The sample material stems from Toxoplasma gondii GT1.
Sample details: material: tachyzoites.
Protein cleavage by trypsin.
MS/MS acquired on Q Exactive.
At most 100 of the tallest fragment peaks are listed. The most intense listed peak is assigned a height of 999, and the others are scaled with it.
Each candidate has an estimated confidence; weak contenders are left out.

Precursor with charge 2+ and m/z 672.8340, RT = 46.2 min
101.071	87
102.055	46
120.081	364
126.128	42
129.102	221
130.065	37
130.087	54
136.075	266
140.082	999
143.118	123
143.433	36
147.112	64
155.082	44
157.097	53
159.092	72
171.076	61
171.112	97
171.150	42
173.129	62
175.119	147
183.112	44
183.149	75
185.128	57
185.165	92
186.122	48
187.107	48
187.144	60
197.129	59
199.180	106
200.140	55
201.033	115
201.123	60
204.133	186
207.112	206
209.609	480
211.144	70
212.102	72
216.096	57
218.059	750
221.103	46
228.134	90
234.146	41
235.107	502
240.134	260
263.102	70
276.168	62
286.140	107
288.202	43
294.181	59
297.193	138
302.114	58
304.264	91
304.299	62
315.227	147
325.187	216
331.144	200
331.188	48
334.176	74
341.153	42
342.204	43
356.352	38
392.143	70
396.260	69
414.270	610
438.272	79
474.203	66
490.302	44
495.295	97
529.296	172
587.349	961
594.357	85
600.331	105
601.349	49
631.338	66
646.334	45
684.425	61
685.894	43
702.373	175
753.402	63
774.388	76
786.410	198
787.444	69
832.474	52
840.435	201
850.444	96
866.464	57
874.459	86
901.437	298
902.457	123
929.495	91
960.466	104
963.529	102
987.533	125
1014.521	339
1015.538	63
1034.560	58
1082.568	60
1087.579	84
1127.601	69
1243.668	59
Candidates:
1) GC[Carbamidomethyl]ILDWADPIGK [almost certain]
Mods: carbamidomethylation on C2 | Elemental formula: C60H93N15O18S | Calculated monoisotopic mass: 1343.6544 Da | Precursor mass error: -0.7 ppm | Intensity explained: 26% | Species: Toxoplasma gondii | Neutral mass: 1343.653 Da
Peak annotations: 129.102: y1-H2O+, 130.087: y1-NH3+, 147.112: y1+, 159.092: W immonium, 186.122: y2-H2O+, 187.107: y2-NH3+, 204.133: y2+, 218.059: b2+, 331.144: b3+, 396.260: y4-H2O+, 414.270: y4+, 529.296: y5+, 600.331: y6+, 786.410: y7+, 901.437: y8+, 1014.521: y9+, 1127.601: y10+
Probably co-isolated: YAVPGGLIGVGTNIDPTLTR (3+), giving 175.119: y1+, 235.107: b2+, 276.168: y2+, 334.176: b3+, 587.349: y5+, 702.373: y6+, 929.495: y8+